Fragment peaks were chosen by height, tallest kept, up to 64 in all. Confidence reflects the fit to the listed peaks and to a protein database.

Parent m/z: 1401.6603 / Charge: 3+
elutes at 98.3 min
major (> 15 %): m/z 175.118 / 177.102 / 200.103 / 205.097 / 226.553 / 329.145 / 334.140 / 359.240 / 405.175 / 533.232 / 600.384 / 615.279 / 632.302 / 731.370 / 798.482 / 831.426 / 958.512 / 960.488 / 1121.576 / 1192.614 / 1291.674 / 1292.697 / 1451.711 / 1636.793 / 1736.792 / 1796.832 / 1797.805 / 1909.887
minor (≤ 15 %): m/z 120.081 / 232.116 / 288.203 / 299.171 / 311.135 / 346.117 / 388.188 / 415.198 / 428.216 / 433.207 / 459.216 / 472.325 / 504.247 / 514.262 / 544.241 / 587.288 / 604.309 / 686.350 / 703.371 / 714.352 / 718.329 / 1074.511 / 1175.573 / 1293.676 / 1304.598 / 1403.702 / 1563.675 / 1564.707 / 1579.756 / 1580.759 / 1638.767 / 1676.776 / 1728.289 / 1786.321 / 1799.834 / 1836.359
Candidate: GFEAQVVPSFEEKLENTEC[Carbamidomethyl]VLC[Carbamidomethyl]GQC[Carbamidomethyl]VAYC[Carbamidomethyl]PTGALAIR
Conf.: very strong, 99%
Modified residues: carbamidomethylation on C19, carbamidomethylation on C22, carbamidomethylation on C25 and carbamidomethylation on C29
Elemental formula: C181H284N48O59S4
Monoisotopic mass: 4201.9581 Da
Precursor mass error: +0.2 ppm
Intensity explained: 73%
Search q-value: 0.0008
Neutral mass: 4201.959 Da
Order not shown by the fragments: G1-F2, P8-V20, P30-T31, G32-A33
What each peak is:
imm F	120.081
y1	175.118
a2	177.102
internal AQ	200.103
b2	205.097
y2	288.203
internal AQV	299.171
internal EAQ-H2O	311.135
internal EAQ	329.145
b3	334.140
internal C[Carbamidomethyl]GQ	346.117
y3	359.240
b4	405.175
internal EAQV	428.216
y4	472.325
b5	533.232
y6	600.384
a6	604.309
b6-NH3	615.279
b6	632.302
a7	703.371
b7-NH3	714.352
b7	731.370
y8	798.482
y9	958.512
y10	1121.576
y11	1192.614
y12	1291.674
y13	1451.711
y14	1579.756
y14 13C	1580.759
y15	1636.793
y30-NH3 2+	1728.289
y30 2+	1736.792
y31 2+	1786.321
y16	1796.832
y17	1909.887

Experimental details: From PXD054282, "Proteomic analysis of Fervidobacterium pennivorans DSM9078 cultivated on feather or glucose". Sample species: Fervidobacterium pennivorans DSM 9078. The sample: strain: DSM 9078; genome: CP003260. The sample was digested using trypsin. Instrument of acquisition: Orbitrap Exploris 480.